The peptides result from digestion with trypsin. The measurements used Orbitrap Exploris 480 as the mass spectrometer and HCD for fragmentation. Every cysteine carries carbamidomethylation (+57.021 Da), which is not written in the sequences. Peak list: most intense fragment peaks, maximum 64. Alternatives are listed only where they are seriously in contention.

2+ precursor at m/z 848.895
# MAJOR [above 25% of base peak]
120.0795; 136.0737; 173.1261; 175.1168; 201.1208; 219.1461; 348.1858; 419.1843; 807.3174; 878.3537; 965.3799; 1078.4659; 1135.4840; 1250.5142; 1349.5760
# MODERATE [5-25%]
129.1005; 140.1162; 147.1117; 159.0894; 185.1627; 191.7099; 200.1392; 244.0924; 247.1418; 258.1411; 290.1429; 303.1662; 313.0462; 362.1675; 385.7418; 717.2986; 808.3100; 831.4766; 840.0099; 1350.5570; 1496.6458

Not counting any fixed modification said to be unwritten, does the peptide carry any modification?
No modifications to list.

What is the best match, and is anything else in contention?
TVFVDGLSASWDEDR [99%]

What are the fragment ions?
120.08  F immonium
159.09  W immonium
173.13  a2
175.12  y1
201.12  b2
219.15  int(VF-CO)
247.14  int(VF)
258.14  int(GLS)
290.14  y2
348.19  b3
362.17  int(FVD)
419.18  y3
807.32  y6
878.35  y7
965.38  y8
1078.47  y9
1135.48  y10
1250.51  y11
1349.58  y12
1496.65  y13

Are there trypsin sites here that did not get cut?
Missed sites: 0.

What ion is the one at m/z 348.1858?
Assignment for m/z 348.1858: b3, i.e. the first 3 residues (TVF), charge 1+.

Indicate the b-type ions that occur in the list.
b2 and b3.

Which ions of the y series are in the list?
y1, y2, y3, y6, y7, y8, y9, y10, y11, y12 and y13.